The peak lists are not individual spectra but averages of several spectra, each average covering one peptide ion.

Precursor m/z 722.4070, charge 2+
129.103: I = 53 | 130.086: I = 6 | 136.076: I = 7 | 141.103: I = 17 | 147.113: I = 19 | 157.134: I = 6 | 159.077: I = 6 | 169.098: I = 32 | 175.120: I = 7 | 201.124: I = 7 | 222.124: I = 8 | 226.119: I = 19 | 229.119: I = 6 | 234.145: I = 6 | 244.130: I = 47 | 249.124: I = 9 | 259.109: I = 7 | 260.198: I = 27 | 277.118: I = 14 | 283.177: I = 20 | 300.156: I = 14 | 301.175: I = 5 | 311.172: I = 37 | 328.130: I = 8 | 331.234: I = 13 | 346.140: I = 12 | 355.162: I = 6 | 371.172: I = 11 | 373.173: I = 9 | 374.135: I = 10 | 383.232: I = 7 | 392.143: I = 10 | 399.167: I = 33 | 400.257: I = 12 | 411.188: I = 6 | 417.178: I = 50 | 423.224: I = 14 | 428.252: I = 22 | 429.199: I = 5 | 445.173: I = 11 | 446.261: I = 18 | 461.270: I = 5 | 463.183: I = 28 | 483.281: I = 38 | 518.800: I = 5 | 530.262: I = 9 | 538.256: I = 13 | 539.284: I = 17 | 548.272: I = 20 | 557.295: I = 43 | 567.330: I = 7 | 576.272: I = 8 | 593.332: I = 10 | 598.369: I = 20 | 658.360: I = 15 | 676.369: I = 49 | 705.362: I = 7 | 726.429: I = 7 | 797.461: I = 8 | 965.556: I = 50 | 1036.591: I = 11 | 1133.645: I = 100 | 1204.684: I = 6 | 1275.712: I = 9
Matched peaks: 175.12 y_1, 598.37 y_6, 726.43 y_7, 797.46 y_8, 965.56 y_10, 483.28 y_10++, 1036.59 y_11, 518.80 y_11++, 1133.65 y_12, 567.33 y_12++, 1204.68 y_13, 1275.71 y_14, 169.10 b_2, 311.17 b_4, 222.12 b_3-H2O, 141.10 a_2, 283.18 a_4
First choice: APAAPAPAAQPALAAR
Assignment confidence: secure, 99%
PTMs: none
Calculated monoisotopic mass: 1442.7994 Da
Order not shown by the fragments: A1-P2, P7-A8, P11-A15

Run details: The sample originates from Escherichia coli. Fragmentation: HCD.